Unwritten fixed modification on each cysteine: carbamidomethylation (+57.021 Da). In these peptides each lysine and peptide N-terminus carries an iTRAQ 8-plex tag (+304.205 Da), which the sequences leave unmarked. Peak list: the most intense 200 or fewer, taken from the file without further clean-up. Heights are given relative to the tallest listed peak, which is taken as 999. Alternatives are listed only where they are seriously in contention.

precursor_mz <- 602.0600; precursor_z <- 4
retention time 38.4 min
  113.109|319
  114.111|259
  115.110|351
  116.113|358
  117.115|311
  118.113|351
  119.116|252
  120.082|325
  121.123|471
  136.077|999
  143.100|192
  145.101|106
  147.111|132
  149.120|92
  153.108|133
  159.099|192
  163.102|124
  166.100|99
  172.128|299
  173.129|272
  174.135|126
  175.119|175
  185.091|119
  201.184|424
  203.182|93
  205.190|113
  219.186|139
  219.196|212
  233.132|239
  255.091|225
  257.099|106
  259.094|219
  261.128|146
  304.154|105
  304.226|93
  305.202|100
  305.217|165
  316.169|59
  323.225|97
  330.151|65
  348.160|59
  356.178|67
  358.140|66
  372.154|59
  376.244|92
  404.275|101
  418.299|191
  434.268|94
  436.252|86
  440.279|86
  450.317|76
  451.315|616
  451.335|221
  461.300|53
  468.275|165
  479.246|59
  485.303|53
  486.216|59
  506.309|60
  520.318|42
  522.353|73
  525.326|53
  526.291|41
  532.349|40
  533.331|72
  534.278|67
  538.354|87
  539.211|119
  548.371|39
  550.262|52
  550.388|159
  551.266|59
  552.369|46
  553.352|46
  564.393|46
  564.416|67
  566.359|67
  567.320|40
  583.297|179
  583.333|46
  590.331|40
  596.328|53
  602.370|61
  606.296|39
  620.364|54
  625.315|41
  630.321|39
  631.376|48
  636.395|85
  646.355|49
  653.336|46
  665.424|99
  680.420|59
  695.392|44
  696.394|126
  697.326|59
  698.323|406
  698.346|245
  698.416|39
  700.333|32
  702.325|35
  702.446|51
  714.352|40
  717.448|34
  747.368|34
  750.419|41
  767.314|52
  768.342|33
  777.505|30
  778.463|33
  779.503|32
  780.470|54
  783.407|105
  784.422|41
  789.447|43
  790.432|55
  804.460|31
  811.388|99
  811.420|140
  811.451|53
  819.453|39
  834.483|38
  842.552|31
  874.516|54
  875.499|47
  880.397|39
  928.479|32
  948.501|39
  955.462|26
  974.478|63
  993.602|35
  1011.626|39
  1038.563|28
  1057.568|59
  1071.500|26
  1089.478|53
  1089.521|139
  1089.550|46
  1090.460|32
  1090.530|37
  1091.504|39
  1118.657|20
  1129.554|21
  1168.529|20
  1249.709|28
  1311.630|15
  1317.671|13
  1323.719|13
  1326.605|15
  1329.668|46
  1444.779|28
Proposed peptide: YDDLYDPYYDLDVK
Estimated confidence: very strong
Modified residues: only the fixed ones | Precursor error: +7.2 ppm | Intensity explained: 37% | Backbone bonds with an ion: 9 of 13 | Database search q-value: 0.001
Ion assignments: reporter ion 113.109 | reporter ion 114.111 | reporter ion 115.110 | reporter ion 116.113 | reporter ion 117.115 | reporter ion 118.113 | reporter ion 119.116 | reporter ion 121.123 | imm. Y 136.077 | a1 440.279 | y1 451.315 | b1 468.275 | internal-YDPY 539.211 | y2 550.388 | b2 583.297 | y3 665.424 | b3 698.323 | b4 811.420 | y5-H2O 875.499 | b5 974.478 | y6-H2O 1038.563 | b6-H2O 1071.500 | b6 1089.521 | b6 isotope 1090.530 | b7-H2O 1168.529

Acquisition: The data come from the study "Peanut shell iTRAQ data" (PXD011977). Sample origin: Arachis hypogaea. Recorded for this sample: run type: fraction series; material: shell; extract: high-pH reversed-phase peptide fraction; itraq channels: mixed treatment conditions. The peptides result from digestion with trypsin. The measurements were made on TripleTOF 5600.